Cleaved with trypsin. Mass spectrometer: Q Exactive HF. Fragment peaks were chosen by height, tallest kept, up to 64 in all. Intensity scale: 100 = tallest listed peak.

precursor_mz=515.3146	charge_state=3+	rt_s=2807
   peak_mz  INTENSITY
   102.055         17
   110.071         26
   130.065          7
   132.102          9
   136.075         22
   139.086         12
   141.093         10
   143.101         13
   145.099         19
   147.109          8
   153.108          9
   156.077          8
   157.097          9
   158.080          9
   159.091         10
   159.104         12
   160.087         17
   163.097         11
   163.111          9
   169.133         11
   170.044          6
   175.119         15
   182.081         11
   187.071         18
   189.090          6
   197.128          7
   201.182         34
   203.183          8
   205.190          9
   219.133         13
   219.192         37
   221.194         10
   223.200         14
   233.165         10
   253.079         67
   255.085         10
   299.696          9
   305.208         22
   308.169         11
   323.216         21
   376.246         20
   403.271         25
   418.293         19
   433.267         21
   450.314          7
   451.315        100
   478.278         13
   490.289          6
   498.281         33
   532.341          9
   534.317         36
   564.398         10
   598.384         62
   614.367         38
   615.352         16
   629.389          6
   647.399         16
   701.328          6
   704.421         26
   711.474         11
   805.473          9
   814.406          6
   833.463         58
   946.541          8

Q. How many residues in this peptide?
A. Its length is 9 residues.

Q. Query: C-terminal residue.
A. Lysine, K.

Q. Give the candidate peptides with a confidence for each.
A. (itraq8)-AGTLGELFK(itraq8) (prob. 99%)

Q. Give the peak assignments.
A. 451.315 y1; 598.384 y2; 299.696 y2^2; 711.474 y3; 376.246 b1; 433.267 b2; 534.317 b3; 647.399 b4; 704.421 b5; 833.463 b6; 946.541 b7; 629.389 b4-H2O; 805.473 a6; 102.055 E immonium

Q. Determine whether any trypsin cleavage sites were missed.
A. None.

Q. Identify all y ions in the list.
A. y1, y2 and y3.

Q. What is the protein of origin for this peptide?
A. Putative tubulin beta-1 chain (C7M84_020724, A0A3R7QA79), residues 404 to 412 (shared; other genes: 1).